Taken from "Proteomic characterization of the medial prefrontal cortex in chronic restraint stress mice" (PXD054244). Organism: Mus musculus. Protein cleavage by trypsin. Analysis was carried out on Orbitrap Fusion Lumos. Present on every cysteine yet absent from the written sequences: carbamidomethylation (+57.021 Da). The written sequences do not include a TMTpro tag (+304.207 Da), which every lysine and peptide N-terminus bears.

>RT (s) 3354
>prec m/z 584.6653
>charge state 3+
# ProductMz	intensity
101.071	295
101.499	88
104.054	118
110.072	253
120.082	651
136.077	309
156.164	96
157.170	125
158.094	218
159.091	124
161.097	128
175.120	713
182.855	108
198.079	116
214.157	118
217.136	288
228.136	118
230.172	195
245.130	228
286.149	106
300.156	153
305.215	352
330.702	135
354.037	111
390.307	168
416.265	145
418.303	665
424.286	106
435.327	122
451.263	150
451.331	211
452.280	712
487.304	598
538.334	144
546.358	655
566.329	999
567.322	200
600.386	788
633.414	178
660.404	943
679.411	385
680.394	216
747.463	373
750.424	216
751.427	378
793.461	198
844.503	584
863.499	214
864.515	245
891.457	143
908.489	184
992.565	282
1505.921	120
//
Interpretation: FNLNDPFLALQR - confident
Calculated mass: 1750.9691 Da | Precursor error: +2.8 ppm | Share of listed intensity explained: 54% | Bond coverage: 10 of 11 | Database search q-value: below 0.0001 | Organism: Mus musculus | Measured neutral mass: 1750.974 Da | Stretches of unproven order: L10-Q11
Identified fragments: [(101.071, "Q immonium"), (120.082, "F immonium"), (158.094, "y1-NH3"), (175.120, "y1"), (217.136, "internal-PF-CO"), (228.136, "internal-NL"), (245.130, "internal-PF"), (286.149, "y2-NH3"), (305.215, "tag ion"), (416.265, "y3"), (424.286, "a1"), (452.280, "b1"), (487.304, "y4"), (538.334, "a2"), (566.329, "b2"), (600.386, "y5"), (679.411, "b3"), (747.463, "y6"), (793.461, "b4"), (844.503, "y7"), (891.457, "b5-NH3"), (908.489, "b5")]